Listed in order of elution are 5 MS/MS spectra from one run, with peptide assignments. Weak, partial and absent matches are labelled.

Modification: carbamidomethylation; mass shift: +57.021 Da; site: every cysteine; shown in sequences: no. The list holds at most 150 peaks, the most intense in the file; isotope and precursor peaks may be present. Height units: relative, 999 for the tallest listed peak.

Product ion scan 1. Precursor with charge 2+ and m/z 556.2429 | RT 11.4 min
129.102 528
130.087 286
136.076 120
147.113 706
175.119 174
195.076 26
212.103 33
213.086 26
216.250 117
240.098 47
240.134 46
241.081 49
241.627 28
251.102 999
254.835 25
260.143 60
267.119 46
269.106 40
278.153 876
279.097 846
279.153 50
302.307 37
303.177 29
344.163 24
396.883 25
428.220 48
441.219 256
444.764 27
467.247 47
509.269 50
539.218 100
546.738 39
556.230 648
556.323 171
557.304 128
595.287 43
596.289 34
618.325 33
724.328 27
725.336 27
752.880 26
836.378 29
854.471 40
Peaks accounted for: no ion series assigned
Candidate peptides: no confident match

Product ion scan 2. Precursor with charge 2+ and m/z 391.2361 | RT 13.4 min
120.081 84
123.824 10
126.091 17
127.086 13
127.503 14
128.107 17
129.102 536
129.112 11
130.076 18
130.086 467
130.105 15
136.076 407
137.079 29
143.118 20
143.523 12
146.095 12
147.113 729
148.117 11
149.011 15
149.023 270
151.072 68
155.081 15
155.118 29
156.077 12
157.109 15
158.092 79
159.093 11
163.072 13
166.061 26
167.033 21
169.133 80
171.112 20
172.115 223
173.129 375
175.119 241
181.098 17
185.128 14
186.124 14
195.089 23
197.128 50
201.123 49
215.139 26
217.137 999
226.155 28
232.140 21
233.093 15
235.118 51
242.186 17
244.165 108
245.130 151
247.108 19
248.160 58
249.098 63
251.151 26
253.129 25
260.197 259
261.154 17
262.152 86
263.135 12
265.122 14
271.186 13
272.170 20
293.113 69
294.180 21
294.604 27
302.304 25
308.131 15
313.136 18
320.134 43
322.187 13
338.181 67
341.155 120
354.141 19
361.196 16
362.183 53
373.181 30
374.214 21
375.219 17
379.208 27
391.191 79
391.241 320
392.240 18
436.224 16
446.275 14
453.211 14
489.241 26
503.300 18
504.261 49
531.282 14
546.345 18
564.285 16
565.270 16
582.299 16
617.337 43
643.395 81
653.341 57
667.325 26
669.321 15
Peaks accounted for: no ion series assigned
Candidate peptides: no reliable match

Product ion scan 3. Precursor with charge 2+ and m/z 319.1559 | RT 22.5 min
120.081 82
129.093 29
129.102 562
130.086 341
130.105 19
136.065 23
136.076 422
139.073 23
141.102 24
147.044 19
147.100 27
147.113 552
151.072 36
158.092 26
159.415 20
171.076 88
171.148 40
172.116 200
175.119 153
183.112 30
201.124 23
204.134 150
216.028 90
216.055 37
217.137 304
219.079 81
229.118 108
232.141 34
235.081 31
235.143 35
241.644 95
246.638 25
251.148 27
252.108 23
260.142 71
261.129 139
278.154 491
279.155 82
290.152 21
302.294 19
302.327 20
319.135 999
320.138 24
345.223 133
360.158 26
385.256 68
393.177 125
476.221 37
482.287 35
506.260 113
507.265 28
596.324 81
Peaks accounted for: no ion series assigned
Candidate peptides: unknown

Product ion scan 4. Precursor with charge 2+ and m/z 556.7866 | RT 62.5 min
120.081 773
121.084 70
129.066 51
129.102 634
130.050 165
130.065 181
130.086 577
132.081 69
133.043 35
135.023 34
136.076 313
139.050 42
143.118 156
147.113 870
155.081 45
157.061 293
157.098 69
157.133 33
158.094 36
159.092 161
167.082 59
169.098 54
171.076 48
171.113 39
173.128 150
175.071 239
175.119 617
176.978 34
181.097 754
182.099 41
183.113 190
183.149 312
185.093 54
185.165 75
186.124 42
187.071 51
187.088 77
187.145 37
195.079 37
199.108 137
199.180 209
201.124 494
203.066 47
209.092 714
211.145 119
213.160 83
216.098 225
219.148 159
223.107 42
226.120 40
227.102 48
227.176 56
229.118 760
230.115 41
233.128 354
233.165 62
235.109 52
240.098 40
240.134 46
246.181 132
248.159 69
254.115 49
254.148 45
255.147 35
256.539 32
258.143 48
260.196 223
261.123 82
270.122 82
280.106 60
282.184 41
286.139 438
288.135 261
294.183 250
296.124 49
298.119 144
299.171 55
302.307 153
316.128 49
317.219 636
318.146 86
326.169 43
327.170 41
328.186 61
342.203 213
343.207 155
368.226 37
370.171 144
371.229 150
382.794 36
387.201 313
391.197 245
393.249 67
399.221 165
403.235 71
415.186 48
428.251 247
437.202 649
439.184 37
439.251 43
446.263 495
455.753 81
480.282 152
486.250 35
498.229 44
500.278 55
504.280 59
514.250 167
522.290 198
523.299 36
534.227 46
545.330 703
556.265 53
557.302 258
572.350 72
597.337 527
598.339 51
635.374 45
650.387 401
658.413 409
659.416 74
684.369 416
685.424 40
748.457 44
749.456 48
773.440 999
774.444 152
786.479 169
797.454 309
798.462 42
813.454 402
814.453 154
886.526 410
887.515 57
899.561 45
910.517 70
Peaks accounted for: no ion series assigned
Candidate peptides: unassigned
Some peaks fit a peptide that may have been co-isolated: EPIDIVEGIK, charge 2, m/z 556.81; its peaks: 147.11 (y1), 227.10 (b2), 260.20 (y2), 317.22 (y3), 446.26 (y4), 545.33 (y5), 658.41 (y6), 773.44 (y7), 886.53 (y8)

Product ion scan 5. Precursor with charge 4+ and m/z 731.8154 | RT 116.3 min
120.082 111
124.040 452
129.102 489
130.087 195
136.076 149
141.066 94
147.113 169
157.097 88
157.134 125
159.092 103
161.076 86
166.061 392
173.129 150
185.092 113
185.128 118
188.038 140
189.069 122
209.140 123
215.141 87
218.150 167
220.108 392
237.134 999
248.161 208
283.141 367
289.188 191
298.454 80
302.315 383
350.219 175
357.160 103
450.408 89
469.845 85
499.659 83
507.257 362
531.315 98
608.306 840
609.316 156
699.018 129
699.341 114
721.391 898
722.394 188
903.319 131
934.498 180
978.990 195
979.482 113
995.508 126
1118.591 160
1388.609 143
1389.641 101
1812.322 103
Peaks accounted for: no ion series assigned
Candidate peptides: no peptide assigned

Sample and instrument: In terms of species, the sample is from Mus musculus. A mouse model of hormone-induced urinary dysfunction (bladder outlet obstruction) was studied by label-free proteomics. Urine was collected from the same mice before and after 2, 4 and 8 weeks of hormone pellet treatment, and prostate tissue from treated and untreated mice was collected after 8 weeks. Experimental condition: material: prostate; treatment: untreated; time: 8 weeks. Enzyme used for proteolysis: trypsin. Note that the data were acquired on Q Exactive with HCD fragmentation.